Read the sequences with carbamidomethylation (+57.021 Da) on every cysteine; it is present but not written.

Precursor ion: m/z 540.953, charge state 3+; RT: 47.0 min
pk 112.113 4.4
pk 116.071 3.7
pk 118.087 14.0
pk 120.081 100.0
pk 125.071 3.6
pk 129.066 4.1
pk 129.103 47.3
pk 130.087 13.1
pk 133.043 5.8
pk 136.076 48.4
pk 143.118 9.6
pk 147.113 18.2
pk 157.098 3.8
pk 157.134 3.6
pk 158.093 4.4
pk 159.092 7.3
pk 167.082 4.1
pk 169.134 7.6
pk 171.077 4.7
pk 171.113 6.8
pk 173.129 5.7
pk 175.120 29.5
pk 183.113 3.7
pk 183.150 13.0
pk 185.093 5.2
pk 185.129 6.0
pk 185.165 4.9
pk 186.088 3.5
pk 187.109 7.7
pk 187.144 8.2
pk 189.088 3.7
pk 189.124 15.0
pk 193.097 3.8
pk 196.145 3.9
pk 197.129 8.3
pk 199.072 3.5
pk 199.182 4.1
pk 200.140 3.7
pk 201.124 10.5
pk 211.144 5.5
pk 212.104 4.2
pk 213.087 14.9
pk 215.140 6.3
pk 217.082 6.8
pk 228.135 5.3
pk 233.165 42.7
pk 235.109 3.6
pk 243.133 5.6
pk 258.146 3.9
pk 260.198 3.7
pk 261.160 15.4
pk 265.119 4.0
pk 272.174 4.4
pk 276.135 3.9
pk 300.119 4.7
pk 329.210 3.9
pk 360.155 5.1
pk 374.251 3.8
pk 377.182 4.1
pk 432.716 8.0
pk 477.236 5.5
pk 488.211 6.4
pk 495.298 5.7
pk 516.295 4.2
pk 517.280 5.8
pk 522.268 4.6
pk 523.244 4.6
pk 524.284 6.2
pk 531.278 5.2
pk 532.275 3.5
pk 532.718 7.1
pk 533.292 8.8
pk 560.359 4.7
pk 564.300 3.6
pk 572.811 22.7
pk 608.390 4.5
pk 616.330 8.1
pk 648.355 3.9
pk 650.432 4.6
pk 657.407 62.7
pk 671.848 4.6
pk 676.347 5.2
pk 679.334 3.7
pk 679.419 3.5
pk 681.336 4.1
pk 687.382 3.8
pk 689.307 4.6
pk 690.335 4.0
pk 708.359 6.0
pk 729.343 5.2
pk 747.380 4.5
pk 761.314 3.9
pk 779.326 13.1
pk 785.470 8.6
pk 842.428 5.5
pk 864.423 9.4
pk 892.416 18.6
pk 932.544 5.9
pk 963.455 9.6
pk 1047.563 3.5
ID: FLESPDFQPSVAKR
Certainty: 99%
Mods: none | Molecular formula: C74H113N19O22 | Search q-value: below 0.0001
Ion assignments:
- F immonium, 120.081
- y1-NH3, 158.093
- y1, 175.120
- a2, 233.165
- internal SVA, 258.146
- b2, 261.160
- internal SPD, 300.119
- y6++, 329.210
- internal PDF, 360.155
- y3, 374.251
- b4, 477.236
- y9++, 524.284
- y5, 560.359
- y10-NH3++, 564.300
- y10++, 572.811
- y11++, 616.330
- y6, 657.407
- y12-H2O++, 671.848
- b6, 689.307
- y7, 785.470
- y8, 932.544
- y9, 1047.563

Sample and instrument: Organisms in this study: Homo sapiens and Mus musculus. Experimental condition: strain: hiPSC-derived induced neurons; material: induced neurons; time: 3 weeks; extract: postsynaptic density fraction. Cleavage enzyme: trypsin. The spectra come from Q Exactive, and fragmentation was by HCD.